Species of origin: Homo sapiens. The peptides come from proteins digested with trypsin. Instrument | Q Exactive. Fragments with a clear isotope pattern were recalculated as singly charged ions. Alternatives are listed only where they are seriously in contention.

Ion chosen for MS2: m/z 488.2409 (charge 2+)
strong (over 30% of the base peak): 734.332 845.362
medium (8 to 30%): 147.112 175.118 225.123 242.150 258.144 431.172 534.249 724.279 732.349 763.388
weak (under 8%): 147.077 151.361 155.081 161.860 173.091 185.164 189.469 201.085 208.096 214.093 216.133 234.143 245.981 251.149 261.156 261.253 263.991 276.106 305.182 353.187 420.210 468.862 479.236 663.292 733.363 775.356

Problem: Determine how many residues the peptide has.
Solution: The peptide has 9 residues.

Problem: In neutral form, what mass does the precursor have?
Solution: The expression (m/z − 1.00728) × 2 evaluates to 974.467 Da.

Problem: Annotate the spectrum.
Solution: y1 at 147.112 | y2 at 234.143 | y3 at 305.182 | y4 at 420.210 | y5 at 534.249 | y6 at 663.292 | y7 at 734.332 | b2 at 242.150 | y2-H2O at 216.133 | y8-NH3 at 845.362 | b2-NH3 at 225.123 | precursor-H2O++ at 479.236 | int(AE-CO) at 173.091 | int(AE) at 201.085

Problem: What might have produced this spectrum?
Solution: LQAENDASK 99%

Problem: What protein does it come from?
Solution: Kinesin-1 heavy chain (KIF5B, P33176), residues 477 to 485.